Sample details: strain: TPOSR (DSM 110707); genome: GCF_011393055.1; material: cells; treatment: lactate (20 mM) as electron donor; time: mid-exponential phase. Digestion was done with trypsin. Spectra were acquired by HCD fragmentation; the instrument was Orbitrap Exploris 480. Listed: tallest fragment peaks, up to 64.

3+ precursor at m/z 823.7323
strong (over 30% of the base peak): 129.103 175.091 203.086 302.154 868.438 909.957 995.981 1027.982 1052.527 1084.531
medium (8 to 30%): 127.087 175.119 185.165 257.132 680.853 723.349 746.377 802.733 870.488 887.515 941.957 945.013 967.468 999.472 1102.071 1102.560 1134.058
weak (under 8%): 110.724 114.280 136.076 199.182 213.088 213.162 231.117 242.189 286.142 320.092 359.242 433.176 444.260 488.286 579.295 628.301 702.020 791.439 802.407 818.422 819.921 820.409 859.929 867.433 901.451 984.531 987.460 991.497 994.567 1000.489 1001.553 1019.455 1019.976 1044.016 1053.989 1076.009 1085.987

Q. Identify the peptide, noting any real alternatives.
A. AMVIGDM[Oxidation]PFMSYHISREEALR, probability 0.99

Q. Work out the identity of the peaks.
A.
  136.076 immonium Y
  175.091 a2
  175.119 y1
  185.165 int(VI-28)
  203.086 b2
  213.162 int(VI)
  231.117 int(MV)
  286.142 int(IGD)
  302.154 b3
  320.092 int(GDM[Oxidation])
  359.242 y3
  433.176 int(IGDM[Oxidation])
  488.286 y4
  680.853 y11(2+)
  723.349 y18(3+)
  746.377 y12(2+)
  859.929 y14-17(2+)
  868.438 y14(2+)
  909.957 y15-64(2+)
  941.957 y15(2+)
  967.468 y16-64(2+)
  995.981 y17-64(2+)
  999.472 y16(2+)
  1027.982 y17(2+)
  1052.527 y18-64(2+)
  1076.009 y18-17(2+)
  1084.531 y18(2+)
  1134.058 y19(2+)